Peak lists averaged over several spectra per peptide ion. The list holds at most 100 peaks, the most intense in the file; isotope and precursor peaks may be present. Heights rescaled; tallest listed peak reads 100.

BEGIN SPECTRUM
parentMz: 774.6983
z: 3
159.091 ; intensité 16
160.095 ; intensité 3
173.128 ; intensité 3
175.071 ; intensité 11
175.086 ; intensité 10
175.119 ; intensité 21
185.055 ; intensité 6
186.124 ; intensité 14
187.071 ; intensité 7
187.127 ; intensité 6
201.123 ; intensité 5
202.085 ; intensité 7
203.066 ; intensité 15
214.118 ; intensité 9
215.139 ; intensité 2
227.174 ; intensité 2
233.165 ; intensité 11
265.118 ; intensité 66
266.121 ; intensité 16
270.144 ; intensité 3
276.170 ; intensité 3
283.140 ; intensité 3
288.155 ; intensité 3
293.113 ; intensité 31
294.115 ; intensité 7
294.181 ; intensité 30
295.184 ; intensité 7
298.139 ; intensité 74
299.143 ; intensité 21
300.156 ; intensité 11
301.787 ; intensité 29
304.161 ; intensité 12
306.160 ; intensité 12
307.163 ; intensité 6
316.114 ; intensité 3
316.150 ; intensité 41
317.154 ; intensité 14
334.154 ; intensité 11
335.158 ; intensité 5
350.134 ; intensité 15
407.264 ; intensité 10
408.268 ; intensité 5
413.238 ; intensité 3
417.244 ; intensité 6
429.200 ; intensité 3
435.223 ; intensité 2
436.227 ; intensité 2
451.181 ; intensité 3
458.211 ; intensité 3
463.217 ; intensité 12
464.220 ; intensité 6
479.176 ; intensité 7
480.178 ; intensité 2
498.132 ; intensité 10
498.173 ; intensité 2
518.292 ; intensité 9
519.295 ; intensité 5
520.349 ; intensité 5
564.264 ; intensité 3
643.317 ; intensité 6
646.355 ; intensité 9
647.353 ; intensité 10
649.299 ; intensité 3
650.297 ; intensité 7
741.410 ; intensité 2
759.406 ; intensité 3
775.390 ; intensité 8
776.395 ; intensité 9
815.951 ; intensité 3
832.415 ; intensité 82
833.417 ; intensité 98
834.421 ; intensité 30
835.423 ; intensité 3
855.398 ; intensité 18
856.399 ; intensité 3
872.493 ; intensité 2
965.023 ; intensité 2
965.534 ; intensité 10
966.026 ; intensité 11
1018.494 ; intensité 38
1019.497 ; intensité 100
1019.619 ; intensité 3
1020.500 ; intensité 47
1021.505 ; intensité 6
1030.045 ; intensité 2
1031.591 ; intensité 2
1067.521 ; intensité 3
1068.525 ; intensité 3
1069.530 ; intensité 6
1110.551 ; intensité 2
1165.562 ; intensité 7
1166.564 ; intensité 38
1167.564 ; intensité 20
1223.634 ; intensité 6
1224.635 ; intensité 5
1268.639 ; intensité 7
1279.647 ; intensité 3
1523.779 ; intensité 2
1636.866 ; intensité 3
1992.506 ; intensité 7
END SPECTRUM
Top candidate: AFAKTDKDS[+79.9663]LFWGEQTIER (confidence 0.50); AFAKT[+79.9663]DKDSLFWGEQTIER (confidence 0.35)
Same sequence; the site is what is uncertain.
From protein: Uncharacterized protein YccJ (yccJ, P0AB14)
Location: 54-72
Peak assignments (top candidate): 159.091 (immonium W), 160.095 (immonium W M+1), 175.119 (y1), 304.161 (y2), 417.244 (y3), 518.292 (y4), 519.295 (y4 M+1), 646.355 (y5), 832.415 (y7), 1018.494 (y8), 1165.562 (y9)

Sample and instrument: The sample is from Escherichia coli. Fragmentation | HCD.